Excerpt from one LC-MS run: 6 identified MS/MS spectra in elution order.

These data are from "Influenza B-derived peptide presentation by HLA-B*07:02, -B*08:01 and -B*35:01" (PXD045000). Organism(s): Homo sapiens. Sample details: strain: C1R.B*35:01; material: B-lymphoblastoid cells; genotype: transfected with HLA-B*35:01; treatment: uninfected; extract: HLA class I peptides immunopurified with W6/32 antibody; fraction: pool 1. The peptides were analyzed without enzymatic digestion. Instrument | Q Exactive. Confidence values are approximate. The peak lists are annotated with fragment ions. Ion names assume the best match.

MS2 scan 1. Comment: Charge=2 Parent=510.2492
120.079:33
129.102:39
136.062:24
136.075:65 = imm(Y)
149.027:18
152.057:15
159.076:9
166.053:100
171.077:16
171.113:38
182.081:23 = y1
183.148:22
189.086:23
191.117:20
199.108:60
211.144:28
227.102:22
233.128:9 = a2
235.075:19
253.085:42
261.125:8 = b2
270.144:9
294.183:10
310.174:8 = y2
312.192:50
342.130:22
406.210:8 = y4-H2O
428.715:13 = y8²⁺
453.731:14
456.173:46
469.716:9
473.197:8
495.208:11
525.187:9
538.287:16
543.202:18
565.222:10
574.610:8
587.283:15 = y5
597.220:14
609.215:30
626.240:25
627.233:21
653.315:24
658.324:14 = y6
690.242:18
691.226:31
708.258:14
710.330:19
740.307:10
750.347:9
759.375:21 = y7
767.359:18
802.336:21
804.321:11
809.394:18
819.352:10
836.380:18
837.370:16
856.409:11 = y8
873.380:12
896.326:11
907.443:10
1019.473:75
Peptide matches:
1) YPTAYGGKY [fairly confident]
PTMs: none | Molecular formula: C49H66N10O14 | Cleavages seen: 6 of 8 | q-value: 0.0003 | Protein match: Dermokine (DMKN, Q6E0U4) | Position in protein: 438-446 | Taxon: Homo sapiens | Measured neutral mass: 1018.484 Da
Further peaks fit a co-eluting peptide: TPLPEDNSM[Oxidation]/2 at m/z 510.22, with y1 = 166.05 | b2 = 199.11 | y2 = 253.09 | b3 = 312.19 | b5 = 538.29 | b6 = 653.32 | b7 = 767.36

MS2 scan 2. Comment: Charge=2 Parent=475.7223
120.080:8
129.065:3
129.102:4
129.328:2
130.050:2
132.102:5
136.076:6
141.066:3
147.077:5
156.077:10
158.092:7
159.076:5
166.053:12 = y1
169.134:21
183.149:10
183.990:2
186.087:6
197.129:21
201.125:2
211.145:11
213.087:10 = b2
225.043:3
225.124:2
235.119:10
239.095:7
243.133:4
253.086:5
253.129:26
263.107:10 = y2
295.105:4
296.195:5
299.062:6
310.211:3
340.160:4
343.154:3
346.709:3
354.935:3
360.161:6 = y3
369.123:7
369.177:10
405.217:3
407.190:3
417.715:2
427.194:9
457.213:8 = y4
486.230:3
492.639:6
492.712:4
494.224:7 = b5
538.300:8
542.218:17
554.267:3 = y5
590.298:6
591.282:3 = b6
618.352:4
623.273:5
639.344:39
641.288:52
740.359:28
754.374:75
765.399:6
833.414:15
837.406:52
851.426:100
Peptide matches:
1) DPSPPPPPM[Oxidation] [fairly confident]
PTMs: oxidation on M9 | Molecular formula: C42H63N9O14S | Cleavages seen: 6 of 8 | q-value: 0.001 | Protein match: MAP7 domain-containing protein 1 (MAP7D1, Q3KQU3) | Position in protein: 32-40 | Taxon: Homo sapiens | Measured neutral mass: 949.430 Da

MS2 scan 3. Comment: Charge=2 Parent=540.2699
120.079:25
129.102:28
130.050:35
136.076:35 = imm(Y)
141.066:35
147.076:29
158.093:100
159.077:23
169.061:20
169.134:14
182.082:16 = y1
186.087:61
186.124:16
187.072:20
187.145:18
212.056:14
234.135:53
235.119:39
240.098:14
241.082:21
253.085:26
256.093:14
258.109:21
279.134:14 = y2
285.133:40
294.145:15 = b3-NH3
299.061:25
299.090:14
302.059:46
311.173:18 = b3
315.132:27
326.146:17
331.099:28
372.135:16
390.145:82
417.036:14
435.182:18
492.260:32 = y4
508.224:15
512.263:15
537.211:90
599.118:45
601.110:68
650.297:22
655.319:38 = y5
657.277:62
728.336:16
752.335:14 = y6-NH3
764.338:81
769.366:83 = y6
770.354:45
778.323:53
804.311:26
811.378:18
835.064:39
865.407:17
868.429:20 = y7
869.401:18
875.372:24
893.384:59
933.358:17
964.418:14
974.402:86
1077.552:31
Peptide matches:
1) NPVNYGRPY [fairly confident]
PTMs: none | Molecular formula: C49H70N14O14 | Cleavages seen: 6 of 8 | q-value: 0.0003 | Protein match: 18S rRNA aminocarboxypropyltransferase (TSR3, Q9UJK0) | Position in protein: 152-160 | Taxon: Homo sapiens | Measured neutral mass: 1078.525 Da
Further peaks fit a co-eluting peptide: NAENIFHSM[Oxidation]/2 at m/z 539.73, with b2 = 186.09 | y2 = 253.09 | b3 = 315.13 | y3 = 390.15 | y4 = 537.21 | y5 = 650.30 | y6 = 764.34 | y7 = 893.38 | y8 = 964.42

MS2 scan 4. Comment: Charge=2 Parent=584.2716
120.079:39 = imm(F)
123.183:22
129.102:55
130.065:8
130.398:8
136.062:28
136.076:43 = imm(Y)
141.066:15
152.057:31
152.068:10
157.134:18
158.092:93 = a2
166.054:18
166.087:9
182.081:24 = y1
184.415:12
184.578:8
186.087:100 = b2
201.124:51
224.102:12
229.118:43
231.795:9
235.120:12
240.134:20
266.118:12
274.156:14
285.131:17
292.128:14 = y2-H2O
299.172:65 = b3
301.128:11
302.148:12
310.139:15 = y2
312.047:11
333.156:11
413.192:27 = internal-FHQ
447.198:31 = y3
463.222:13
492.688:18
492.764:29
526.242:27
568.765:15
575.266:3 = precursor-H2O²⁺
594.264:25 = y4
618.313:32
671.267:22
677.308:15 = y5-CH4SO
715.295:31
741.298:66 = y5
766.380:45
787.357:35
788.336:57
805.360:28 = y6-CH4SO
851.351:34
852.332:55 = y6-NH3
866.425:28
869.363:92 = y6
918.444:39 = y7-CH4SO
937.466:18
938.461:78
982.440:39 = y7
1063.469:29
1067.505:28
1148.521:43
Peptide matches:
1) NAIQM[Oxidation]FHQY [confident]
PTMs: oxidation on M5 | Molecular formula: C52H74N14O15S | Cleavages seen: 7 of 8 | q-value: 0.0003 | Protein match: Ribonucleoprotein PTB-binding 2 (RAVER2, Q9HCJ3) | Position in protein: 118-126 | Taxon: Homo sapiens | Measured neutral mass: 1166.529 Da

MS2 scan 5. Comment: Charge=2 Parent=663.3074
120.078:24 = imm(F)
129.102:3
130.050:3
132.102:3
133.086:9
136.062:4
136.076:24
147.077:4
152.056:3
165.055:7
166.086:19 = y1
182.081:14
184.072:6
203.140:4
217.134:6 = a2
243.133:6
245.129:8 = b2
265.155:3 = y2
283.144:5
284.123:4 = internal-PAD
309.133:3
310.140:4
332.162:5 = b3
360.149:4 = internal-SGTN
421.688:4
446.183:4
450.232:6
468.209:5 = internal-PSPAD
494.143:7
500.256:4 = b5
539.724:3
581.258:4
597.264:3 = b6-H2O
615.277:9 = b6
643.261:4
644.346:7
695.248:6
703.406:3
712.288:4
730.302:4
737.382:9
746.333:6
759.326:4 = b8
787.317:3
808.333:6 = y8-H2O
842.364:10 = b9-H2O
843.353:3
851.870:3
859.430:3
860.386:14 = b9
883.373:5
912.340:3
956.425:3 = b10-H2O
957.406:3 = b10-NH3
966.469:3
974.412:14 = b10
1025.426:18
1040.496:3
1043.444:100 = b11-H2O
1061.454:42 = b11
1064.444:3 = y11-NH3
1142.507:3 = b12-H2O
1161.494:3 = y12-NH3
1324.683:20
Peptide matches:
1) FPSPADSGTNSVF [confident]
PTMs: none | Molecular formula: C59H84N14O21 | Cleavages seen: 9 of 12 | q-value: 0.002 | Protein match: Zinc finger protein 292 (ZNF292, O60281) | Position in protein: 1275-1287 | Taxon: Homo sapiens | Measured neutral mass: 1324.600 Da

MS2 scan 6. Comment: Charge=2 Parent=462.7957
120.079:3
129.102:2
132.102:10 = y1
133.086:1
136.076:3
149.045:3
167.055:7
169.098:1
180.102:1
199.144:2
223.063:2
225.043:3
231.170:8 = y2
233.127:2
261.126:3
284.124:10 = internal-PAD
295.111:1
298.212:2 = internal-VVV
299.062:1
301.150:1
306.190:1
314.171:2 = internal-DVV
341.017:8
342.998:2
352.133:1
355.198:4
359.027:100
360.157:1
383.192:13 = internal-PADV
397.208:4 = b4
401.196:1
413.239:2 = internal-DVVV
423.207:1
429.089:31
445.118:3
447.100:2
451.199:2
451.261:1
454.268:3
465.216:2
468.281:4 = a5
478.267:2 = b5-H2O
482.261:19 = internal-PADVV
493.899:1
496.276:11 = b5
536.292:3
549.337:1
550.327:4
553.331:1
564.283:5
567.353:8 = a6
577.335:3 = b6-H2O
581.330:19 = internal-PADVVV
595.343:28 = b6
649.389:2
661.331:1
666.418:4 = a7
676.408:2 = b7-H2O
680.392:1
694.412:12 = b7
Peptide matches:
1) LPADVVVVL [confident]
PTMs: none | Molecular formula: C44H77N9O12 | Cleavages seen: 5 of 8 | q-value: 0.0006 | Protein match: Myosin-IIIb (MYO3B, Q8WXR4) | Position in protein: 856-864 | Taxon: Homo sapiens | Measured neutral mass: 923.577 Da